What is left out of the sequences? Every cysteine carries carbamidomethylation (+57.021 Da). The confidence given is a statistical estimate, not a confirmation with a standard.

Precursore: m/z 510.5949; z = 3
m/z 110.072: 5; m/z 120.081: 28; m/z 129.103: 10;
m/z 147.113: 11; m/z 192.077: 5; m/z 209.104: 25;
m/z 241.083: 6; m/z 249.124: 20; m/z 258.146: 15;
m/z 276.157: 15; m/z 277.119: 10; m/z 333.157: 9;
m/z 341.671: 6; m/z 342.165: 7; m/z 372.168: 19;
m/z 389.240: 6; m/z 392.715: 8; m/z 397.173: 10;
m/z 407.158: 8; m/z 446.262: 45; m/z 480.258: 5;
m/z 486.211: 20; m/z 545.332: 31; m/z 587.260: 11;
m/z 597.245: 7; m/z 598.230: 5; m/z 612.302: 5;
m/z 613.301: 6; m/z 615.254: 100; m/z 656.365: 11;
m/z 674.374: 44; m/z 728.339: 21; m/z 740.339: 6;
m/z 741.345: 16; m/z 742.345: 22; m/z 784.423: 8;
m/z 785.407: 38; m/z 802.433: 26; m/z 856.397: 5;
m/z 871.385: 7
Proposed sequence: AHYNELQEVGLEK, secure, 99%
Mods: none; Molecular formula: C67H104N18O23; Calculated monoisotopic mass: 1528.7522 Da; Error: +7.0 ppm; Explained intensity: 75%; Organism: Homo sapiens; Neutral mass: 1528.763 Da
Annotated peaks:
y1+: 147.113
y2+: 276.157
y3+: 389.240
y4+: 446.262
y5+: 545.332
y6+: 674.374
y7+: 802.433
b2+: 209.104
b3+: 372.168
b4+: 486.211
b5+: 615.254
b6+: 728.339
b7+: 856.397
y1-H2O+: 129.103
y2-H2O+: 258.146
y6-H2O+: 656.365
y7-H2O+: 784.423
y7-NH3+: 785.407
y7-H2O++: 392.715
b5-H2O+: 597.245
b5-NH3+: 598.230
a5+: 587.260
internal-YNE: 407.158
imm(H): 110.072

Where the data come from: Species of origin: Homo sapiens. Fragmentation mode: HCD.